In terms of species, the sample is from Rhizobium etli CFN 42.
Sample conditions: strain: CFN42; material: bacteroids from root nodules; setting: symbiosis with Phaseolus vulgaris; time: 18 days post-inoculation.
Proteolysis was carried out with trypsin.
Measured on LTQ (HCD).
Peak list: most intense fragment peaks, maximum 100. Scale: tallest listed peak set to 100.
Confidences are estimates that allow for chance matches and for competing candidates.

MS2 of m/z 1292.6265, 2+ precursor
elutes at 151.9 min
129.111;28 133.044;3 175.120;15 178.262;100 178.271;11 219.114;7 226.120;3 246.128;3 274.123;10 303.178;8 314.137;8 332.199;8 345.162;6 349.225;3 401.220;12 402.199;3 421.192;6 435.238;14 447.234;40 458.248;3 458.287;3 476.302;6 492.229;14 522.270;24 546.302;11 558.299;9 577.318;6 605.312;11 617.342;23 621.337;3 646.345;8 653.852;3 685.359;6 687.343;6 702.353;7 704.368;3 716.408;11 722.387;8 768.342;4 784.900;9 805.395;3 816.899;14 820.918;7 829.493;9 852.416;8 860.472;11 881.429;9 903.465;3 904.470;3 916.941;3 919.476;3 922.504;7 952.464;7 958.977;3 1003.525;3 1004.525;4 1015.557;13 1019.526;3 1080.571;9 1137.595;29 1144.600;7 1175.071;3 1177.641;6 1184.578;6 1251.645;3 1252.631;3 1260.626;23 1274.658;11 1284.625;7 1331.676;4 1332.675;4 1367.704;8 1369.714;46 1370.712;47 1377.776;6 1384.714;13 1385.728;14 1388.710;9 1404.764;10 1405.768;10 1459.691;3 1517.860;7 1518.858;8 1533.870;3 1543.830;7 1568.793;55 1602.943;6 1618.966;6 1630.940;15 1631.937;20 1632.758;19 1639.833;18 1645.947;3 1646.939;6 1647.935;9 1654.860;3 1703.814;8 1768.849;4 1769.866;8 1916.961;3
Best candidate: FALC[+57.0215]LFEAPM[+15.9949]GGHGGTSLTVSPYR
Certainty: 0.99
Other possibilities: none
Formula: C115H174N30O34S2; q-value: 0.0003; Protein match: Probable branched-chain-amino-acid aminotransferase (ilvE1, Q2KAZ1); Protein's organism: Rhizobium etli; Measured neutral mass: 2583.238 Da
Assigned peaks: 175.120 y(1); 435.238 y(3); 522.270 y(4); 621.337 y(5); 722.387 y(6); 922.504 y(8); 1080.571 y(10); 1137.595 y(11); 1274.658 y(12); 1331.676 y(13); 1388.710 y(14); 816.899 y(16)++; 1703.814 y(17); 852.416 y(17)++; 916.941 y(18)++; 219.114 b(2); 332.199 b(3); 492.229 b(4); 605.312 b(5); 881.429 b(7); 952.464 b(8); 704.368 y(6)-H2O; 1568.793 y(16)-CH4SO; 784.900 y(16)-CH4SO++; 1639.833 y(17)-CH4SO; 1175.071 y(22)-NH3++; 577.318 a(5); 1260.626 p-CH4SO++; 345.162 ALC[+57.0215] internal; 421.192 C[+57.0215]LF internal; 458.248 ALC[+57.0215]L internal; 133.044 C(cam) immonium; 1332.675 y(13) 13C